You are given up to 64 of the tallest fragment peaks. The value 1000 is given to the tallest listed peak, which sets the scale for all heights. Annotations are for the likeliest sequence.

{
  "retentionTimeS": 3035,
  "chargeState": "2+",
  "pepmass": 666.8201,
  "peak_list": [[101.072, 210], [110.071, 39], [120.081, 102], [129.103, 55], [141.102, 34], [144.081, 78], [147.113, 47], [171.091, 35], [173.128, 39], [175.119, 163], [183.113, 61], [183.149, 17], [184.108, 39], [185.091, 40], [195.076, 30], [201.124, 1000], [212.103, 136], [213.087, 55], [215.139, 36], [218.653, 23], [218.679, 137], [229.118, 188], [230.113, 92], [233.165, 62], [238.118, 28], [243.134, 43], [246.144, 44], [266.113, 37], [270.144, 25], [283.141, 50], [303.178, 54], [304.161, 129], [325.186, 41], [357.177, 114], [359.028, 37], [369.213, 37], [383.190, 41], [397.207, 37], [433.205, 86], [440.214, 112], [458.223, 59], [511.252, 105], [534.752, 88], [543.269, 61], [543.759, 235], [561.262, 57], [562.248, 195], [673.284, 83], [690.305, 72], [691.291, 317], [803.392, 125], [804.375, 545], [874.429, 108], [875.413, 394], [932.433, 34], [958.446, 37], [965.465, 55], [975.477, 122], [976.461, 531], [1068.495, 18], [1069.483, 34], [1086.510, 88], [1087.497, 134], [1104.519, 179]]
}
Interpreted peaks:
Q immonium 101.072
y1 175.119
a2 201.124
internal QT-18 212.103
internal LE-28 215.139
b2 229.118
internal QT 230.113
internal LE 243.134
y2 304.161
b3 357.177
y3 433.205
b4-18 440.214
b4 458.223
b5-18 511.252
y9-18^2 543.759
y4 562.248
y5-18 673.284
y5 691.291
y6 804.375
y7 875.413
y8-18 958.446
y8 976.461
y9-18 1086.510
y9-17 1087.497
y9 1104.519
Top hit: DIQTALEEEQ(deam)R
Conf.: confident
Alternatives: nothing close
Chemical formula: C54H89N15O24
Theoretical neutral mass: 1331.6205 Da
Error: +3.9 ppm
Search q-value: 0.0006
Measured neutral mass: 1331.626 Da

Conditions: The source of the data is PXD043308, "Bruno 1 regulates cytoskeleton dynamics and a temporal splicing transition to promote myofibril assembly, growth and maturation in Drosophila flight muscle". Species of origin: Drosophila melanogaster. Sample details: material: flight muscle. The sample was digested using trypsin. Precursors were fragmented using HCD; instrument: Q Exactive HF.